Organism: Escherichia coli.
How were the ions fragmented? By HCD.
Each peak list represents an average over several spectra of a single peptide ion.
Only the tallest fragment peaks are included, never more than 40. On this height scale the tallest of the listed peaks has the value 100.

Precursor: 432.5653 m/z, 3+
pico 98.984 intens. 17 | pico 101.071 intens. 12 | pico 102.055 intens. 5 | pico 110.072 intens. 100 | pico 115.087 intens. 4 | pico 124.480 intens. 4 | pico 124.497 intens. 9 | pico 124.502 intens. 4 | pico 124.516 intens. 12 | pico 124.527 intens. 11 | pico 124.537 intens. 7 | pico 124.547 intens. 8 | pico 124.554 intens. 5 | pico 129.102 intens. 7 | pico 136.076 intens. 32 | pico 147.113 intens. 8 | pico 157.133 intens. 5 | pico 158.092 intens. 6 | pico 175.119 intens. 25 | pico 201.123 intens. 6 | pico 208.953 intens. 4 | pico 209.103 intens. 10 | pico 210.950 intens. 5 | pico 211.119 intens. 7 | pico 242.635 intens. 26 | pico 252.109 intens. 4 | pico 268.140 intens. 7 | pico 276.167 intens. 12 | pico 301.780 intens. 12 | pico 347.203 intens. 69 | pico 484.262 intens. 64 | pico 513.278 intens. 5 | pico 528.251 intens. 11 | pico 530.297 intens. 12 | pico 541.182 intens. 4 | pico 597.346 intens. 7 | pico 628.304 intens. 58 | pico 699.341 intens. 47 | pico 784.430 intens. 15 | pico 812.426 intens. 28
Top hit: [Carbamidomethyl]-ARVEDALHATR
How sure: uncertain, 50%
Competing matches: ARVE[Carbamidomethyl]DALHATR (uncertain, 45%)
Same sequence; the site is what is uncertain.
Source protein: Chaperonin GroEL (groEL, P0A6F5); Protein's organism: Escherichia coli
Peak labels for the leading candidate: 101.071 = a_1, 102.055 = E immonium, 110.072 = H immonium, 158.092 = y_1-NH3, 175.119 = y_1, 209.103 = HA internal, 242.635 = y_4^2, 268.140 = b_2-NH3, 276.167 = y_2, 347.203 = y_3, 484.262 = y_4, 513.278 = b_4, 597.346 = y_5, 628.304 = b_5, 699.341 = b_6, 784.430 = a_7, 812.426 = b_7